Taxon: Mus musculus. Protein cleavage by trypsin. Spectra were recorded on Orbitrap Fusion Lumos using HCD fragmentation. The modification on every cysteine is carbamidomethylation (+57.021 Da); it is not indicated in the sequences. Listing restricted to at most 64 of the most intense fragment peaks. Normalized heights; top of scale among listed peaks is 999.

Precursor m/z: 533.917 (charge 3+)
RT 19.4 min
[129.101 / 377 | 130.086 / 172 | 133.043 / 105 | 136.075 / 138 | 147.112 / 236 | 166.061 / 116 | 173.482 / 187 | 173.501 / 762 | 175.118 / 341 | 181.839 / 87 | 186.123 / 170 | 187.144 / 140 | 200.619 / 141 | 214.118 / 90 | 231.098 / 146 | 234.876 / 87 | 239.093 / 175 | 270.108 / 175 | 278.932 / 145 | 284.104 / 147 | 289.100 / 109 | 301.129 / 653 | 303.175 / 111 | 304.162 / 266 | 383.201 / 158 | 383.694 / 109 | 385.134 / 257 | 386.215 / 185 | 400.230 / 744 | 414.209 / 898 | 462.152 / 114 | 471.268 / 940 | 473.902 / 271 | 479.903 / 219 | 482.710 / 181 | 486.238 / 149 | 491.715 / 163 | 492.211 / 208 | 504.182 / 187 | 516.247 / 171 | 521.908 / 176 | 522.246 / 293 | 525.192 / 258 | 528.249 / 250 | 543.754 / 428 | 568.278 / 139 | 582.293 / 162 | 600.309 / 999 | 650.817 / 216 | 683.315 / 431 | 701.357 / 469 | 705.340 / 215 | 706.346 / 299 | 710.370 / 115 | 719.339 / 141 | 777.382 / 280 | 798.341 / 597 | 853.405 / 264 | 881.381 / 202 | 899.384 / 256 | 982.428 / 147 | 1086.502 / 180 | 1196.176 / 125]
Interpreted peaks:
175.12 y1
303.18 y2
400.23 y3
200.62 y3++
471.27 y4
600.31 y5
701.36 y6
414.21 b3
568.28 b5
683.32 b6
798.34 b7
899.38 b8
383.20 y3-NH3
582.29 y5-H2O
881.38 b8-H2O
982.43 b9-H2O
491.72 b9-H2O++
492.21 b9-NH3++
386.22 a3
231.10 int TE
270.11 int PGD
385.13 int PGDD
Likeliest peptide: REQPGDDTTEAPQR
How sure: 0.99
Chemical formula: C63H102N22O27
Monoisotopic mass: 1598.7285 Da
Share of listed intensity explained: 47%
Protein: Protein OS-9 (Os9, Q8K2C7)
Residues: 383-396
Taxon: Mus musculus
Precursor neutral mass: 1598.729 Da
Stretches of unproven order: R1-Q3, P4-G5